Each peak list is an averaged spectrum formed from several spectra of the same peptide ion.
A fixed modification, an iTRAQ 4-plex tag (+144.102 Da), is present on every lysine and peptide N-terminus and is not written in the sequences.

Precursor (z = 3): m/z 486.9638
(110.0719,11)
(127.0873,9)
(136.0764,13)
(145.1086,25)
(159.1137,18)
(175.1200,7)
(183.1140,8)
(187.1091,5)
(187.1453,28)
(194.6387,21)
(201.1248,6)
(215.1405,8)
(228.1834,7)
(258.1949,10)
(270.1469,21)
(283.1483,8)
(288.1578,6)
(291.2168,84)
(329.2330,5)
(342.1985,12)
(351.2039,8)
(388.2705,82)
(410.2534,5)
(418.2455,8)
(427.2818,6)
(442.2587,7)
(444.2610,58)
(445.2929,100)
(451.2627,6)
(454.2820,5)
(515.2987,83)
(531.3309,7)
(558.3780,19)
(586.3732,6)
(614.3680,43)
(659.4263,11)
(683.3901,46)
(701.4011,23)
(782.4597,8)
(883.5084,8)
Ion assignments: tag ion = 145.11, int. VS-28 = 159.11, int. VT-18 = 183.11, int. VS = 187.11, int. TL-28 = 187.15, y(2)(2+) = 194.64, int. VT = 201.12, int. TL = 215.14, b(1) = 258.19, int. SVT-18 = 270.15, int. SVT = 288.16, y(1) = 291.22, b(2) = 329.23, y(2) = 388.27, y(3)-18 = 427.28, b(3) = 444.26, y(3) = 445.29, b(4) = 515.30, y(4) = 558.38, a(5) = 586.37, b(5) = 614.37, y(5) = 659.43, b(6)-18 = 683.39, b(6) = 701.40, b(7)-18 = 782.46, b(8)-18 = 883.51
Suggested sequence: LADAVSVTLGPK - 0.99
Modifications: only the fixed ones | Chemical formula: C60[13C]6H115N15[15N]2O19 | Intensity explained: 87% | Stretches of unproven order: none

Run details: The sample derives from Plasmodium falciparum. MS/MS fragmentation: HCD.